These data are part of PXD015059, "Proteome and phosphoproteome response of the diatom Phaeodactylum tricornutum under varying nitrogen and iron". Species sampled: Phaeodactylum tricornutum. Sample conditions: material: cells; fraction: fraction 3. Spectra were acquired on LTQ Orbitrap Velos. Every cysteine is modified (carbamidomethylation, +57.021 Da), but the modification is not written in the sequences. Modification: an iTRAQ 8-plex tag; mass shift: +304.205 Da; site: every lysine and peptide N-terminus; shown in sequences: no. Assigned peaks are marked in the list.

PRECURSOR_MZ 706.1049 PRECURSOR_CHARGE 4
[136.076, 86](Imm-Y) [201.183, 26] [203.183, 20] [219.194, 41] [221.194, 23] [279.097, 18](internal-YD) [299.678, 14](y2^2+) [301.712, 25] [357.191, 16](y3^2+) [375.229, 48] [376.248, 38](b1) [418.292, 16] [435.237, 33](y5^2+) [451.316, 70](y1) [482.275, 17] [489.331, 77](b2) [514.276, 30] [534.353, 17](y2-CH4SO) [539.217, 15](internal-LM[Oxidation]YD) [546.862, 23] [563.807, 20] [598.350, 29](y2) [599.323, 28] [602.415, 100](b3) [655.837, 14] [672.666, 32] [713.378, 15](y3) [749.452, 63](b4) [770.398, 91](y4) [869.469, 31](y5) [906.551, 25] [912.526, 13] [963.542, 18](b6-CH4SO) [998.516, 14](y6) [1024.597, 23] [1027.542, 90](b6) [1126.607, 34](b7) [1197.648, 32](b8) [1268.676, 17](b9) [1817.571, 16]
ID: ALLM[Oxidation]YDVAAM[Oxidation]TSGYEVGDM[Oxidation]K (very high, 99%)
Chemical formula: C108[13C]14H197N27[15N]2O40S3 | Theoretical neutral mass: 2820.3845 Da | Mass error: +2.1 ppm | Intensity explained: 68% | Bonds covered: 14 of 19 | Neutral mass: 2820.390 Da | Stretches of unproven order: Y5-D6, M10-Y14